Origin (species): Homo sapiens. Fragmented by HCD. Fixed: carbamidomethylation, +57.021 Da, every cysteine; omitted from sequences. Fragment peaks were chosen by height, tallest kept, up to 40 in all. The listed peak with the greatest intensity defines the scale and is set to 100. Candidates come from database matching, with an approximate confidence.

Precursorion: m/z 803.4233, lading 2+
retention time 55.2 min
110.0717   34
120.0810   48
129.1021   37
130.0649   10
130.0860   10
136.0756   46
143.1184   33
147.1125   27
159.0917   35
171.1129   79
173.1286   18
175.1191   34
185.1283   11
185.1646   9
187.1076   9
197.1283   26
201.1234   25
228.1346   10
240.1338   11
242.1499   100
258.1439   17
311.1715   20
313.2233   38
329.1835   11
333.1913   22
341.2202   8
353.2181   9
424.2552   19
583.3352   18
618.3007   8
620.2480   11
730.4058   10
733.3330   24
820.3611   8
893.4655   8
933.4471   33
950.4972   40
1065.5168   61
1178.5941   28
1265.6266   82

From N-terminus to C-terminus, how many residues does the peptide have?
14 residues.

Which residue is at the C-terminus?
Lysine, written K.

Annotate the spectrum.
mz,ion
147.11,y1 +K
333.19,y2 +W
583.34,y4 +HL
730.41,y5 +F
893.47,y6 +Y
950.50,y7 +G
1065.52,y8 +D
1178.59,y9 +L
1265.63,y10 +S
171.11,b2 +LG
242.15,b3 +A
341.22,b4 +V
129.10,y1-H2O
130.09,y1-NH3
143.12,a2
313.22,a4
173.13,internal SL-CO
187.11,internal VS
201.12,internal SL
228.13,internal GAV
240.13,internal AVS-H2O
258.14,internal AVS
110.07,Imm-H
120.08,Imm-F
136.08,Imm-Y
159.09,Imm-W

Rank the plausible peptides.
LGAVSLDGYFHLWK - 0.99

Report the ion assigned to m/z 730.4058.
The peak at m/z 730.4058 belongs to y5, i.e. the last 5 residues (FHLWK), charge 1+.

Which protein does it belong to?
DDB1- and CUL4-associated factor 12 (DCAF12, Q5T6F0), residues 267 to 280 (shared; other genes: 2).

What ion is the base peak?
The peak at m/z 242.1499 comes from b3, that is, the first 3 residues (LGA), charge 1+.

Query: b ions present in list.
b2, b3 and b4.